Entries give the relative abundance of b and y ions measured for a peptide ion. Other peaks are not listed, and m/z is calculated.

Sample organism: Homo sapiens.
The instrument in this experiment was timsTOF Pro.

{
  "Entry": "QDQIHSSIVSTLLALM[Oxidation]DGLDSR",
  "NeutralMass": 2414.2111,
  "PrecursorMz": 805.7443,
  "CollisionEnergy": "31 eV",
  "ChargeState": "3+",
  "mass_to_charge": [262.151, 547.283, 548.275, 598.799, 655.341, 711.883, 803.944, 809.346, 877.461, 922.430, 965.999, 1022.541, 1077.541, 1106.551, 1422.759],
  "RelativeIntensity": [285, 654, 569, 666, 751, 345, 575, 61, 666, 291, 690, 999, 230, 509, 472],
  "annotation": ["y2", "y5", "b10^2", "b11^2", "b12^2", "b13^2", "b15^2", "y7", "b16^2", "y8", "y18^2", "y19^2", "b20^2", "y10", "b13"]
}

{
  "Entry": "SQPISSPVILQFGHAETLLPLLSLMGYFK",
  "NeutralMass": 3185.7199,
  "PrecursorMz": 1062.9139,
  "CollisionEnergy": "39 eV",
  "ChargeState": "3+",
  "mass_to_charge": [294.181, 313.151, 426.235, 845.423, 1010.049, 1168.643, 1486.322],
  "RelativeIntensity": [945, 785, 999, 268, 80, 205, 500],
  "annotation": ["y2", "b3", "b4", "y7", "b19^2", "y10", "y27^2"]
}

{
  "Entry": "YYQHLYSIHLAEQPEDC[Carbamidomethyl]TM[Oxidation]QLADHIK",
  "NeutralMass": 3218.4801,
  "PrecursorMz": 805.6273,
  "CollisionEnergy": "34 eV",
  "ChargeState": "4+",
  "mass_to_charge": [327.134, 397.256, 486.253, 512.283, 534.761, 583.320, 592.251, 603.291, 616.792, 659.833, 695.351, 696.404, 705.336, 787.353, 823.902, 824.462, 851.382, 868.399, 915.904, 936.949, 951.422, 955.431, 971.498, 994.463, 1007.964, 1068.515, 1072.546, 1205.574, 1347.603],
  "RelativeIntensity": [225, 400, 635, 400, 610, 574, 312, 487, 440, 574, 343, 999, 440, 774, 440, 307, 277, 456, 497, 271, 522, 159, 328, 512, 528, 256, 154, 364, 230],
  "annotation": ["b2", "y3", "y8^2", "y4", "b8^2", "y5", "b4", "b9^2", "y10^2", "b10^2", "b11^2", "y6", "b5", "y13^2", "b13^2", "y7", "y14^2", "b6", "y15^2", "b15^2", "y16^2", "b7", "y8", "b16^2", "y17^2", "b8", "y9", "b9", "y11"]
}

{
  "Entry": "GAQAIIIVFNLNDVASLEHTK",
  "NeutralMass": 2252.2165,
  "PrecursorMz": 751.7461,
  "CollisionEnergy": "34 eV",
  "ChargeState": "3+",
  "mass_to_charge": [257.124, 328.162, 385.219, 441.246, 514.262, 554.330, 557.280, 627.346, 667.414, 670.844, 714.378, 744.378, 766.482, 785.415, 793.912, 850.454, 884.484, 906.996, 913.551, 963.538, 999.057, 999.511, 1003.539, 1054.063, 1063.086, 1113.553, 1226.638, 1487.749, 1586.817],
  "RelativeIntensity": [456, 817, 803, 504, 365, 999, 487, 343, 391, 452, 326, 465, 256, 321, 443, 287, 521, 751, 117, 513, 265, 104, 495, 200, 217, 513, 187, 313, 174],
  "annotation": ["b3", "b4", "y3", "b5", "y4", "b6", "y10^2", "y5", "b7", "y12^2", "y6", "y13^2", "b8", "y7", "y14^2", "y15^2", "y8", "y16^2", "b9", "y17^2", "y18^2", "y9", "b19^2", "b20^2", "y19^2", "y10", "y11", "y13", "y14"]
}

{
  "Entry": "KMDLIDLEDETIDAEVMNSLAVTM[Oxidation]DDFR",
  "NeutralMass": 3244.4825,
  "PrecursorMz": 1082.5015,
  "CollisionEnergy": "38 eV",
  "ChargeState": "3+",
  "mass_to_charge": [322.187, 437.214, 485.719, 488.254, 552.241, 601.338, 642.798, 652.308, 699.277, 708.318, 716.365, 757.853, 766.363, 800.324, 801.882, 829.449, 866.403, 899.393, 915.938, 970.430, 981.458, 1022.472, 1038.479, 1073.518, 1081.995, 1083.514, 1138.537, 1170.546, 1174.056, 1223.590, 1274.114, 1284.589, 1303.609, 1415.629],
  "RelativeIntensity": [481, 207, 559, 108, 236, 249, 618, 444, 614, 485, 564, 282, 278, 999, 510, 37, 539, 249, 386, 423, 796, 460, 50, 257, 232, 535, 328, 149, 79, 415, 228, 270, 294, 381],
  "annotation": ["y2", "y3", "y8^2", "b4", "y4", "b5", "y11^2", "b11^2", "y5", "y12^2", "b6", "y13^2", "b13^2", "y6", "b14^2", "b7", "b15^2", "y7", "b16^2", "y8", "b17^2", "y18^2", "b18^2", "b9", "b19^2", "y9", "b20^2", "y10", "b21^2", "b22^2", "b23^2", "y11", "b11", "y12"]
}

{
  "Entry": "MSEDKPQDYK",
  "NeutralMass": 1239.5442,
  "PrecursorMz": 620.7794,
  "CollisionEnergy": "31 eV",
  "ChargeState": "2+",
  "mass_to_charge": [310.176, 425.203, 463.149, 591.244, 650.314, 778.409, 816.356, 893.436, 931.383, 1022.479, 1094.446, 1109.511],
  "RelativeIntensity": [896, 992, 540, 511, 222, 674, 548, 681, 355, 896, 999, 570],
  "annotation": ["y2", "y3", "b4", "b5", "y5", "y6", "b7", "y7", "b8", "y8", "b9", "y9"]
}

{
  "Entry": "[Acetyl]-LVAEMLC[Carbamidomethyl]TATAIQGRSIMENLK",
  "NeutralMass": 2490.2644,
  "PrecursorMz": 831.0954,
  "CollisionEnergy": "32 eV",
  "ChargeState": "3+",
  "mass_to_charge": [455.250, 588.314, 644.856, 699.375, 872.940, 929.482, 1059.523, 1168.592, 1175.620, 1203.575, 1316.659],
  "RelativeIntensity": [421, 631, 586, 999, 856, 646, 436, 534, 518, 684, 639],
  "annotation": ["b4", "y10^2", "y11^2", "b6", "b16^2", "b17^2", "b19^2", "y21^2", "y10", "b11", "b12"]
}

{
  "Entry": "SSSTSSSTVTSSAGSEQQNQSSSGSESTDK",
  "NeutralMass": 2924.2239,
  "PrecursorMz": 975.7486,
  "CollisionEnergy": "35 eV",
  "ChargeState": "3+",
  "mass_to_charge": [363.187, 450.183, 450.219, 556.739, 579.262, 677.789, 723.316, 725.295, 741.819, 806.340, 810.348, 824.363, 897.380, 913.885, 925.411, 957.401, 984.412, 1000.917, 1012.443, 1051.441, 1100.975, 1170.512, 1227.534, 1443.608],
  "RelativeIntensity": [605, 838, 985, 685, 248, 780, 503, 226, 853, 416, 518, 379, 525, 758, 620, 678, 642, 999, 379, 583, 605, 474, 510, 262],
  "annotation": ["y3", "b5", "y4", "y11^2", "y5", "y13^2", "y7", "b8", "y14^2", "y15^2", "y8", "b9", "y9", "y18^2", "b10", "y19^2", "y10", "y20^2", "b11", "y21^2", "y22^2", "b13", "b14", "b16"]
}